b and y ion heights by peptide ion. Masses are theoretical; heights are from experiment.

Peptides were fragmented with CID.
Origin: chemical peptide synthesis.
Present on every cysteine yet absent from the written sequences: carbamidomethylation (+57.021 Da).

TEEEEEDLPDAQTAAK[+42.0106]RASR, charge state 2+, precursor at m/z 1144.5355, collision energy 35
-----
551.310 / 24 [y10^2]
608.823 / 3 [y11^2]
618.225 / 1 [b5]
657.350 / 7 [y12^2]
713.892 / 100 [y13^2]
730.432 / 1 [y6]
771.405 / 8 [y14^2]
801.469 / 2 [y7]
835.926 / 7 [y15^2]
862.295 / 5 [b7]
900.448 / 8 [y16^2]
902.517 / 1 [y8]
964.969 / 8 [y17^2]
975.379 / 6 [b8]
1013.964 / 2 [b18^2]
1029.490 / 14 [y18^2]
1030.575 / 2 [y9]
1057.480 / 2 [b19^2]
1101.612 / 49 [y10]
1187.459 / 2 [b10]
1313.692 / 3 [y12]
1426.776 / 4 [y13]
-----

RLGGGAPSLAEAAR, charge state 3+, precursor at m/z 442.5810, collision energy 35
-----
175.119 / 14 [y1]
223.622 / 2 [y4^2]
246.156 / 17 [y2]
256.651 / 5 [b6^2]
259.140 / 17 [y5^2]
270.192 / 3 [b2]
305.177 / 6 [b7^2]
315.682 / 13 [y6^2]
317.193 / 29 [y3]
327.214 / 4 [b3]
348.693 / 11 [b8^2]
359.198 / 3 [y7^2]
384.235 / 11 [b4]
405.235 / 58 [b9^2]
407.725 / 51 [y8^2]
446.236 / 17 [y4]
471.754 / 2 [y10^2]
500.265 / 4 [y11^2]
505.275 / 38 [b11^2]
512.294 / 63 [b6]
517.273 / 100 [y5]
528.775 / 2 [y12^2]
540.793 / 44 [b12^2]
576.312 / 10 [b13^2]
585.317 / 12 [y13^2]
630.357 / 7 [y6]
696.379 / 12 [b8]
717.389 / 5 [y7]
809.463 / 11 [b9]
814.442 / 3 [y8]
-----

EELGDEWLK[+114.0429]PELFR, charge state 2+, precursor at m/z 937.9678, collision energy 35
-----
322.187 / 2 [y2]
435.271 / 5 [y3]
544.225 / 2 [b5]
564.314 / 1 [y4]
601.838 / 3 [y8^2]
656.314 / 2 [b10^2]
661.367 / 100 [y5]
666.359 / 1 [y9^2]
673.268 / 2 [b6]
752.383 / 2 [y11^2]
808.925 / 4 [y12^2]
859.347 / 4 [b7]
903.505 / 34 [y6]
972.431 / 7 [b8]
1016.589 / 16 [y7]
1202.668 / 11 [y8]
1214.569 / 25 [b9]
1331.711 / 4 [y9]
1503.759 / 2 [y11]
-----